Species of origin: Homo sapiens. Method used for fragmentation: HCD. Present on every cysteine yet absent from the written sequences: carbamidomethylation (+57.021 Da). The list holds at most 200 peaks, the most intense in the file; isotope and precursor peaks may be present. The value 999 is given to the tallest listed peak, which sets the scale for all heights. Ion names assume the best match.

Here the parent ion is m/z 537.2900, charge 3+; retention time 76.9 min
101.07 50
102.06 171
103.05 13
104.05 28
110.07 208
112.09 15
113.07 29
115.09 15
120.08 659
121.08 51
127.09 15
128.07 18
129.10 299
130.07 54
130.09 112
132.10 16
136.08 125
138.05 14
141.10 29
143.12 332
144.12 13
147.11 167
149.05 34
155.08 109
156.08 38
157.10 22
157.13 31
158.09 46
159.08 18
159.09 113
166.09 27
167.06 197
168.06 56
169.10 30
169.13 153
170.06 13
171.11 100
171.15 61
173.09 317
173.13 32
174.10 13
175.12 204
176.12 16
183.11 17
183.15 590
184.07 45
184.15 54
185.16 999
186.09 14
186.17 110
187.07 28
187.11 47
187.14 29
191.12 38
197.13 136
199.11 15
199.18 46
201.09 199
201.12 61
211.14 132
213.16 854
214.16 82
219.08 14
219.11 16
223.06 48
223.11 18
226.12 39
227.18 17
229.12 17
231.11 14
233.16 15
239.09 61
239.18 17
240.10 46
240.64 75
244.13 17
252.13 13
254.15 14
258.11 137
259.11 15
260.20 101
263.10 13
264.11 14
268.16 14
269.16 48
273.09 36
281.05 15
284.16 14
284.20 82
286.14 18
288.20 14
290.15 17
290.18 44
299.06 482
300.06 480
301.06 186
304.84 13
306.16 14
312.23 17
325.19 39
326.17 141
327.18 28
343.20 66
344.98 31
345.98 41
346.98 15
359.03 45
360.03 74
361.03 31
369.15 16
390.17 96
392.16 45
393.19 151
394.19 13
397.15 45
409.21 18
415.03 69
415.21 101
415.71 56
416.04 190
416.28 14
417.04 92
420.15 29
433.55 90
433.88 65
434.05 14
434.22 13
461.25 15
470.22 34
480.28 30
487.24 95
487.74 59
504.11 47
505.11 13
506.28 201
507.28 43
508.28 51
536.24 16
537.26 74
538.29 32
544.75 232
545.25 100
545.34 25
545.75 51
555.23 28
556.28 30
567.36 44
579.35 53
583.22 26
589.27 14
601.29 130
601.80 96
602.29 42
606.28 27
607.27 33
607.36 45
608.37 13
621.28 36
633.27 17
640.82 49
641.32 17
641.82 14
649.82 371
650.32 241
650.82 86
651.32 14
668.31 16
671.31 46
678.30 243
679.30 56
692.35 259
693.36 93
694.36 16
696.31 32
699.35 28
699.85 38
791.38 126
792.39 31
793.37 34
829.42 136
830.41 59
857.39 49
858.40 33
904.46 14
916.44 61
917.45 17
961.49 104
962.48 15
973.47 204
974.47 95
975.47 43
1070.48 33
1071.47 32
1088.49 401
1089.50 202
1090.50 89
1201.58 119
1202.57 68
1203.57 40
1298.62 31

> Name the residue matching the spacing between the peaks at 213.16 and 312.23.
The step is 99.07; valine (V) has residue mass 99.07 and matches it.

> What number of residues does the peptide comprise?
Length: 14 residues.

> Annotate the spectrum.
104.05 = Imm-M | 110.07 = Imm-H | 112.09 = Imm-R-NH3 | 158.09 = y1-NH3 | 159.09 = Imm-W | 175.12 = y1 | 176.12 = y1 iso1 | 185.16 = a2 | 186.17 = a2 iso1 | 213.16 = b2 | 214.16 = b2 iso1 | 286.14 = int IDG | 306.16 = y2 | 312.23 = b3 | 326.17 = int PID | 327.18 = int PID iso1 | 393.19 = y3 | 394.19 = y3 iso1 | 397.15 = int DGSH | 415.21 = y6 2+ | 415.71 = y6 2+ iso1 | 433.55 = y11 3+ | 433.88 = y11 3+ iso1 | 434.22 = y11 3+ iso2 | 470.22 = int PIDGS | 487.24 = y8 2+ | 487.74 = y8 2+ iso1 | 506.28 = y4 | 507.28 = y4 iso1 | 544.75 = y9 2+ | 545.25 = y9 2+ iso1 | 545.75 = y9 2+ iso2 | 601.29 = y10 2+ | 601.80 = y10 2+ iso1 | 602.29 = y10 2+ iso2 | 640.82 = y11-H2O 2+ | 641.32 = y11-H2O 2+ iso1 | 641.82 = y11-H2O 2+ iso2 | 649.82 = y11 2+ | 650.32 = y11 2+ iso1 | 650.82 = y11 2+ iso2 | 651.32 = y11 2+ iso3 | 692.35 = y5 | 693.36 = y5 iso1 | 694.36 = y5 iso2 | 699.35 = y12 2+ | 699.85 = y12 2+ iso1 | 829.42 = y6 | 830.41 = y6 iso1 | 916.44 = y7 | 917.45 = y7 iso1 | 973.47 = y8 | 974.47 = y8 iso1 | 975.47 = y8 iso2 | 1070.48 = y9-H2O | 1071.47 = y9-NH3 | 1088.49 = y9 | 1089.50 = y9 iso1 | 1090.50 = y9 iso2 | 1201.58 = y10

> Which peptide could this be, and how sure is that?
* LVVPIDGSHWLSMR [99%]